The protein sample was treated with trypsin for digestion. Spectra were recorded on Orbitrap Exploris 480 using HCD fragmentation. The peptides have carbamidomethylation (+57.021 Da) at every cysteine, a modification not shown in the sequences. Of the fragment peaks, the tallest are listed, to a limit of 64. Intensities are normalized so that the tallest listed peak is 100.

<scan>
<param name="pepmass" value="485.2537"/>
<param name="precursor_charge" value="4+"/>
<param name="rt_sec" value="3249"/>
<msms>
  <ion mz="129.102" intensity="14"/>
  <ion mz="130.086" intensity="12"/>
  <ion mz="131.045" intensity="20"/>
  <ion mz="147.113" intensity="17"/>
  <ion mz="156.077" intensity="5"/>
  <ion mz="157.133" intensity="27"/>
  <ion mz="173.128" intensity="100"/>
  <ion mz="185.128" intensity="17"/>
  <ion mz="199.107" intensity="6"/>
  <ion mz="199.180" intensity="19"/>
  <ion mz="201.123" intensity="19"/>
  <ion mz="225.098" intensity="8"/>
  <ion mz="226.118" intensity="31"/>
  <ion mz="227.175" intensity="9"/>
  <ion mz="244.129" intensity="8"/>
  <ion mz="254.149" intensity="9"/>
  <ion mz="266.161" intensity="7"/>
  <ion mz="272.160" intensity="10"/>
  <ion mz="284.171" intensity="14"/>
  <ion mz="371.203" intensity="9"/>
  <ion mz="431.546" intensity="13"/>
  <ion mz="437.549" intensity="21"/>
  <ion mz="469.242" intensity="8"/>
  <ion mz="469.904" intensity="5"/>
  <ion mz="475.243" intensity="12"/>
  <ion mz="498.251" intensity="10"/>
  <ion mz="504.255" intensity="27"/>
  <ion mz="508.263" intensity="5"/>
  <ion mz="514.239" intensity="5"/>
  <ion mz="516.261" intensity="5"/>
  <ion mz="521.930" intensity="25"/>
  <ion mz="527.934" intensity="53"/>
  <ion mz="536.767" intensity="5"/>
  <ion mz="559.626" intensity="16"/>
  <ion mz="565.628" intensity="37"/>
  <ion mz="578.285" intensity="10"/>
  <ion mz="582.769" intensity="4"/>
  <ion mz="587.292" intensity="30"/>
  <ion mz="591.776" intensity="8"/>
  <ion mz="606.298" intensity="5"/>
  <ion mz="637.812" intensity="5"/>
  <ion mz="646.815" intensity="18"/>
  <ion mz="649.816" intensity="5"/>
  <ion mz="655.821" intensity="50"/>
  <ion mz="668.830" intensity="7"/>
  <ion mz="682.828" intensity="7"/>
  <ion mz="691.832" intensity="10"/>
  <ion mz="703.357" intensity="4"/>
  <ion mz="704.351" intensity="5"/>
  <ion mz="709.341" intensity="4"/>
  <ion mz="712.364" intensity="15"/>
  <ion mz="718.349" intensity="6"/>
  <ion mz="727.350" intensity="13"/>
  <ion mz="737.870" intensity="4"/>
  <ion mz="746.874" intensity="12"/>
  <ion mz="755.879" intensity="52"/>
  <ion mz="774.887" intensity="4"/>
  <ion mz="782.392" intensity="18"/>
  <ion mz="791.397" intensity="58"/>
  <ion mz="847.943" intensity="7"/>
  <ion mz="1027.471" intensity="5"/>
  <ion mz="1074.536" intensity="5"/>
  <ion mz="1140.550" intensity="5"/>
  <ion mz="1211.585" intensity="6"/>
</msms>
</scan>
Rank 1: (+43.01)-SLLASLHTSRSAYHSHK (prob. 0.85)
PTMs: carbamylation on the N-terminus; Chemical formula: C83H132N28O26; Precursor mass error: -0.5 ppm; Bond coverage: 12 of 16; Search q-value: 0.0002
Fragment assignments:
  147.113 y1
  284.171 y2
  371.203 y3
  508.263 y4
  536.767 y9(2+)
  587.292 y10(2+)
  655.821 y11(2+)
  437.549 y11(3+)
  712.364 y12(2+)
  475.243 y12(3+)
  755.879 y13(2+)
  504.255 y13(3+)
  791.397 y14(2+)
  527.934 y14(3+)
  847.943 y15(2+)
  565.628 y15(3+)
  131.045 b1
  244.129 b2
  129.102 y1-H2O
  130.086 y1-NH3
  266.161 y2-H2O
  578.285 y10-H2O(2+)
  646.815 y11-H2O(2+)
  703.357 y12-H2O(2+)
  746.874 y13-H2O(2+)
  782.392 y14-H2O(2+)
  226.118 b2-H2O
  157.133 internal LA-CO
  173.128 internal SL-CO
  185.128 internal LA
  199.180 internal LL-CO
  201.123 internal SL
  225.098 internal HS
  227.175 internal LL
  254.149 internal LAS-H2O
  272.160 internal LAS